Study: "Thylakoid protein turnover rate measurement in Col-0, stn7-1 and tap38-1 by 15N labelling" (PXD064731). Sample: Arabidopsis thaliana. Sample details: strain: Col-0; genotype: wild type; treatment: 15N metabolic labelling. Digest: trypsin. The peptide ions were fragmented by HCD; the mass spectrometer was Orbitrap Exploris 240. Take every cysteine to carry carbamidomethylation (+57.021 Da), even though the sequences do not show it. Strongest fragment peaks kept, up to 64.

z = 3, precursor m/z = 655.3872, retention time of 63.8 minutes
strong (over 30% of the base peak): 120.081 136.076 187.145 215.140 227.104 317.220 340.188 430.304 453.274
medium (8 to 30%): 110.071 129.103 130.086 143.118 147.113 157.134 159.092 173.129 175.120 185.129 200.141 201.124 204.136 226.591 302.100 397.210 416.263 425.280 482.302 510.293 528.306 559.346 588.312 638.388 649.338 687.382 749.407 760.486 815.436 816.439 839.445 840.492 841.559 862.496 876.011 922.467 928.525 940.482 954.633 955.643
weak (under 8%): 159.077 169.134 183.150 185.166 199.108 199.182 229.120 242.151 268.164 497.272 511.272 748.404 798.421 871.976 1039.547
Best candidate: TLACGTVGHIIGVGVVLGLK (prob. 85%)
Chemical formula: C88H154N24O24S | Share of listed intensity explained: 29% | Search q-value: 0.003 | Peptide ends: one end was not made by the enzyme | Residues the ladder does not order: T1-L2, A3-I10, G12-V16, G18-L19
What each peak is:
m/z 110.071: Imm-H
m/z 129.103: y1-H2O
m/z 130.086: y1-NH3
m/z 147.113: y1
m/z 187.145: a2
m/z 215.140: b2
m/z 268.164: b3-H2O
m/z 317.220: y3
m/z 430.304: y4
m/z 841.559: y9
m/z 954.633: y10